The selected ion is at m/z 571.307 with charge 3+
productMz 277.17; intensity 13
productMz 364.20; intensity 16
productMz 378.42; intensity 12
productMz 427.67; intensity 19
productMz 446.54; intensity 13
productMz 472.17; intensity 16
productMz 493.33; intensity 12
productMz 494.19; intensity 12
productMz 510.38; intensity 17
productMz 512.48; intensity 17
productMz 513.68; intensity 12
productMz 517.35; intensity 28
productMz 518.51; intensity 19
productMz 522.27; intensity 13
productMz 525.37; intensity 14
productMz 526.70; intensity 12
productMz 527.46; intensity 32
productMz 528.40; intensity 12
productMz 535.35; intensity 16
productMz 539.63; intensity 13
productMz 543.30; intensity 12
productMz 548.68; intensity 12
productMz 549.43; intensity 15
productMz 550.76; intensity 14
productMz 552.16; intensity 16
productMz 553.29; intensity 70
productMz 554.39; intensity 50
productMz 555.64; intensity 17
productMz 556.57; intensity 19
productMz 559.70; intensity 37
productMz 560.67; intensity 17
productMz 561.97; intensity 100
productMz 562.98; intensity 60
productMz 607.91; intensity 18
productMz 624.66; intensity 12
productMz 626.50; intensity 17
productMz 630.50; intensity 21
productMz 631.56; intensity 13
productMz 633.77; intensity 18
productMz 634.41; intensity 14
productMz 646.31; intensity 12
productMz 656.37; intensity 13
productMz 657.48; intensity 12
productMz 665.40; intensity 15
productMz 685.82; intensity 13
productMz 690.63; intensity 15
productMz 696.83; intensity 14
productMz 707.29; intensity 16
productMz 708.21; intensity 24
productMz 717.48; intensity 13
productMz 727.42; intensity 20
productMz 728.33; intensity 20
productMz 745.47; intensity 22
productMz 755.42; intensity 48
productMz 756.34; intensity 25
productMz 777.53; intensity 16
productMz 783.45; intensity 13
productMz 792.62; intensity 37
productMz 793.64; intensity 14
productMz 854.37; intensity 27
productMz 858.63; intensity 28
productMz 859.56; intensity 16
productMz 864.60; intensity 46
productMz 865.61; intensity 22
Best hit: KGIFPDSLVEVNEHK 99%
PTMs: none | Monoisotopic mass: 1710.8941 Da | Matched intensity: 22% | Order not fixed by the main ion series: G2-P5, D6-S7, N12-K15
Identified fragments:
525.37 b5-H2O+
527.46 y4+
528.40 y4+ M+1
543.30 b5+
626.50 y5+
745.47 b7+
755.42 y6+
756.34 y6+ M+1
783.45 b14++ or y14-H2O++
792.62 y14++
854.37 y7+
858.63 b8+
859.56 b8+ M+1

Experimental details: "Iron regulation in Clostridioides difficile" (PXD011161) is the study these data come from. In terms of species, the sample is from Clostridioides difficile 050-P50-2011. The sample: material: cells (cytoplasmic proteome); genotype: wild type; treatment: low iron; dose: 0.2 µM iron; time: exponential growth phase; medium: Clostridium difficile minimal medium (CDMM). Peptides were produced with trypsin as the protease. Instrument = LTQ Orbitrap Elite; fragmentation = CID. Fragments were measured at unit resolution, so match them within 0.5 m/z.